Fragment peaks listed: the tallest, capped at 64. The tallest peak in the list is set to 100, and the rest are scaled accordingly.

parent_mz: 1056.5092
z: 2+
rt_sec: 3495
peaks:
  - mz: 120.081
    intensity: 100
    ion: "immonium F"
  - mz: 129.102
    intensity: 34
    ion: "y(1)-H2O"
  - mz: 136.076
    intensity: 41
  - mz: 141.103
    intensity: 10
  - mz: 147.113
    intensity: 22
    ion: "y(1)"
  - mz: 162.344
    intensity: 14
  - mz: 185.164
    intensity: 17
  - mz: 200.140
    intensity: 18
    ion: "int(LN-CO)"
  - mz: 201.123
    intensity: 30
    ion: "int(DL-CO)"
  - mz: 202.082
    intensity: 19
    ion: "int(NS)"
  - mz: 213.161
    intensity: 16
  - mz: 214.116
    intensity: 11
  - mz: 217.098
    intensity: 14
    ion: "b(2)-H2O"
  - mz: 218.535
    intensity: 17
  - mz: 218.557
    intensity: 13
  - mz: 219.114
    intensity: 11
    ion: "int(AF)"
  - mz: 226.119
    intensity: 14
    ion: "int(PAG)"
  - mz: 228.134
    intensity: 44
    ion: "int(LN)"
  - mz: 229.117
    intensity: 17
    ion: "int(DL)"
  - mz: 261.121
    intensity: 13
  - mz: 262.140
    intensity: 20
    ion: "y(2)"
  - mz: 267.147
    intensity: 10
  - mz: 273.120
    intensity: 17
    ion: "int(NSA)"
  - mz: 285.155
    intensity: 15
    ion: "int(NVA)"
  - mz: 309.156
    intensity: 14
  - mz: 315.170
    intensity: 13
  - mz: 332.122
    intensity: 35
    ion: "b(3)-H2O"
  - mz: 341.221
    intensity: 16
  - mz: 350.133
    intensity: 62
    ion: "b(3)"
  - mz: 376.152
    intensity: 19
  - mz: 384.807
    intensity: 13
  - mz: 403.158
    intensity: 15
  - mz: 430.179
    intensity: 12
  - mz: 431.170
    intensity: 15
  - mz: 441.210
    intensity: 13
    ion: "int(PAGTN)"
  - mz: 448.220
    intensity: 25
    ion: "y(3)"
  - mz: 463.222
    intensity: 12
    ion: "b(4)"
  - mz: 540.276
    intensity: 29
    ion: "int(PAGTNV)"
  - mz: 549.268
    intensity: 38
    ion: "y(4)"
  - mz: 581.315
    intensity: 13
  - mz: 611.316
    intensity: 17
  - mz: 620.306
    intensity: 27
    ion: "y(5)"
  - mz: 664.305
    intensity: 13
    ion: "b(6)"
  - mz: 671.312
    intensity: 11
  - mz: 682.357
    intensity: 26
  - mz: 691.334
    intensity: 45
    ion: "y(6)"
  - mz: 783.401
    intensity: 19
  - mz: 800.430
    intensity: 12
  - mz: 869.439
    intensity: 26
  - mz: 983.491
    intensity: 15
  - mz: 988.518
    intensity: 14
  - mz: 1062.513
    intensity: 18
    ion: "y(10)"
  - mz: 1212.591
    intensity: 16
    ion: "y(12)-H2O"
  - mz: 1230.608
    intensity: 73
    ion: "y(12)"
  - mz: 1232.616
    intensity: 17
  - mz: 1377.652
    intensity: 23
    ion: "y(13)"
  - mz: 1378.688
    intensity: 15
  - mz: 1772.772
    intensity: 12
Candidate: FSDLNSAFPAGTNVAATWDK
Confidence: almost certain, 99%
PTMs: none | Order taken from the database: F1-D3, N5-S6, P9-A10, G11-V14

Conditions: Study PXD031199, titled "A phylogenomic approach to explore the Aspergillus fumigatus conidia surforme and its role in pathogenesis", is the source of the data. The sample: material: conidial surface peptides (trypsin shaving); medium: potato dextrose agar. Proteins were subjected to digestion with trypsin. Data were collected on Q Exactive HF.